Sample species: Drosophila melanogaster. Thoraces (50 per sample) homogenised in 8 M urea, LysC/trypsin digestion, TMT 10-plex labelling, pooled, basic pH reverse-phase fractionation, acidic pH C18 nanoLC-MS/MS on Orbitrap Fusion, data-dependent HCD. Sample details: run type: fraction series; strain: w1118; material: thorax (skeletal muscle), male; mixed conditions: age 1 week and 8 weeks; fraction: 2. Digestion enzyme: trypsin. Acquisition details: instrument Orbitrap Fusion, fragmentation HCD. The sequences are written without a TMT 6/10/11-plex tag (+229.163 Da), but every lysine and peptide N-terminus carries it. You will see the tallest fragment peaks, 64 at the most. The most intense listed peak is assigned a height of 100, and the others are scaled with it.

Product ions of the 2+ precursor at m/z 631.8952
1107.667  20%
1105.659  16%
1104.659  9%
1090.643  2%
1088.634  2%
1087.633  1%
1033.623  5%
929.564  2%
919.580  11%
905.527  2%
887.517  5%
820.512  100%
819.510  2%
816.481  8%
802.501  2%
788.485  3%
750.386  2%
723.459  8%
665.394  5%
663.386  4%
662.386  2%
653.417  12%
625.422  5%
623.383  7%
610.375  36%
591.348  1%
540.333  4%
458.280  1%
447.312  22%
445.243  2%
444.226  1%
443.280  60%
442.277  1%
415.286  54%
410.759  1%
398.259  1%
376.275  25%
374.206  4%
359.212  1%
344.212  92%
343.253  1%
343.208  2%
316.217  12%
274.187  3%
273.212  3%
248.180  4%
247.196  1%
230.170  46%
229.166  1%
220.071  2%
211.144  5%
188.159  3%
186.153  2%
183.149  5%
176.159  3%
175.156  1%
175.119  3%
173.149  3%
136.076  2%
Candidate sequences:
- NVPIYAK: 0.99
Monoisotopic mass: 1261.7800 Da; Matched intensity: 82%; Bonds covered: 6 of 6; Measured neutral mass: 1261.776 Da; Order taken from the database: none
Matched peaks:
1107.667  20% unknown
1105.659  16% unknown
1104.659  9% unknown
1090.643  2% unknown
1088.634  2% unknown
1087.633  1% unknown
1033.623  5% unknown
929.564  2% unknown
919.580  11% y6
905.527  2% unknown
887.517  5% b6
820.512  100% y5
819.510  2% unknown
816.481  8% b5
802.501  2% unknown
788.485  3% a5
750.386  2% unknown
723.459  8% y4
665.394  5% unknown
663.386  4% unknown
662.386  2% unknown
653.417  12% b4
625.422  5% a4
623.383  7% p-NH3 2+
610.375  36% y3
591.348  1% unknown
540.333  4% b3
458.280  1% unknown
447.312  22% y2
445.243  2% internal-PIYA
444.226  1% unknown
443.280  60% b2
442.277  1% unknown
415.286  54% a2
410.759  1% y5 2+
398.259  1% unknown
376.275  25% y1
374.206  4% internal-PIY
359.212  1% unknown
344.212  92% b1
343.253  1% unknown
343.208  2% unknown
316.217  12% a1
274.187  3% unknown
273.212  3% unknown
248.180  4% unknown
247.196  1% unknown
230.170  46% intact tag
229.166  1% unknown
220.071  2% unknown
211.144  5% internal-PI
188.159  3% unknown
186.153  2% unknown
183.149  5% internal-PI-CO
176.159  3% unknown
175.156  1% unknown
175.119  3% unknown
173.149  3% unknown
136.076  2% imm. Y